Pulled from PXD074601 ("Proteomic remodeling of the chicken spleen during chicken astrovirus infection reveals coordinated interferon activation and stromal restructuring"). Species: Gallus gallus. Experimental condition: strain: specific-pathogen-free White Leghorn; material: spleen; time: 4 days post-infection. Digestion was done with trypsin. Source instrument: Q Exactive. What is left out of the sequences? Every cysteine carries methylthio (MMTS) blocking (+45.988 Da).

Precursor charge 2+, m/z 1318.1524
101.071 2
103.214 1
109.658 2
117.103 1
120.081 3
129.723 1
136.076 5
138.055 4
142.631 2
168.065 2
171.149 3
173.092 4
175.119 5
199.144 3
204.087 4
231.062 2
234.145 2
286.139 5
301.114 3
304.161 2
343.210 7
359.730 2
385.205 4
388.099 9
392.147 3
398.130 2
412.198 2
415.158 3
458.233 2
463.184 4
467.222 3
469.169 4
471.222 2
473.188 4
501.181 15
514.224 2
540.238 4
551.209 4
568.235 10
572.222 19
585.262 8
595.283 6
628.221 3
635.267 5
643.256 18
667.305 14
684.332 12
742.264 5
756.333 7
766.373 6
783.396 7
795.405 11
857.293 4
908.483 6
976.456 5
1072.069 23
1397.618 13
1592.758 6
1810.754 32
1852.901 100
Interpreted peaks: y_1 (175.119) | y_2 (304.161) | y_3 (467.222) | y_4 (595.283) | y_6 (795.405) | y_7 (908.483) | y_14 (1852.901) | b_2 (199.144) | b_7 (684.332) | b_8 (783.396) | b_7-17 (667.305) | b_8-17 (766.373) | a_2 (171.149) | int. DAV (286.139) | int. GQD (301.114) | int. PWQ (412.198) | int. NGQD (415.158) | imm(Q) (101.071) | imm(Y) (136.076)
Candidate sequences:
1. VVNGQDAVPYSWPWQISLQYER - very likely
Modifications: none
Mass error: +1.4 ppm
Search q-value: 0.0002
Organism: Gallus gallus
Order taken from the database: N3-A7, P9-Q15, S17-L18